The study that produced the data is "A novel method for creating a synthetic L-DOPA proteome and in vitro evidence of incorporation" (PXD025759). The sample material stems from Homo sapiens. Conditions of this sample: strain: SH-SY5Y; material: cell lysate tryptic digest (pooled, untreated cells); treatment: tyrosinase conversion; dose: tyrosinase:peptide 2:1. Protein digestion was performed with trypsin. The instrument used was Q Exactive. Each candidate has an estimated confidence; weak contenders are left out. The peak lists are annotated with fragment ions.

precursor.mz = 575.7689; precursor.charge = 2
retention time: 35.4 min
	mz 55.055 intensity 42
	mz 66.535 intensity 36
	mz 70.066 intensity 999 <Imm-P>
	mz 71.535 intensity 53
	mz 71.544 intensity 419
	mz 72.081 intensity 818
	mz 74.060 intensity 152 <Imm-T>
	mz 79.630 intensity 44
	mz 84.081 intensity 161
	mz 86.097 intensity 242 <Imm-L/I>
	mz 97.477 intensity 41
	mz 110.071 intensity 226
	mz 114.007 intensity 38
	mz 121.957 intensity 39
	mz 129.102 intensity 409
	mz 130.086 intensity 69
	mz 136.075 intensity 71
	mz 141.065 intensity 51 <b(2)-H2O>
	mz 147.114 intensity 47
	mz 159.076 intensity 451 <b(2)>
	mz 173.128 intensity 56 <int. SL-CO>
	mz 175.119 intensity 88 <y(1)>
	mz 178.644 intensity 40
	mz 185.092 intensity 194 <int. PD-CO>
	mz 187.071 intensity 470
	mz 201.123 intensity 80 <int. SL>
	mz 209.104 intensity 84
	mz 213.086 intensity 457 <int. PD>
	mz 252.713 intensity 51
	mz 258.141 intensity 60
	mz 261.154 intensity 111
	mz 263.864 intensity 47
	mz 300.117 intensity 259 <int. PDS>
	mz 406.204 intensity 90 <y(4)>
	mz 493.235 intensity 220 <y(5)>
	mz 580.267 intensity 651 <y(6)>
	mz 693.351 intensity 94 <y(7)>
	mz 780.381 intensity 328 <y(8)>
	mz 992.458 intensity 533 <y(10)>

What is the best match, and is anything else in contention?
1) GTPDSLSSGSSR (firm, 99%)

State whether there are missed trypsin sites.
No missed cleavages.

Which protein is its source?
Stomatin-like protein 2, mitochondrial (STOML2, Q9UJZ1), residues 326 to 337.

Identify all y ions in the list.
y1, y4, y5, y6, y7, y8 and y10.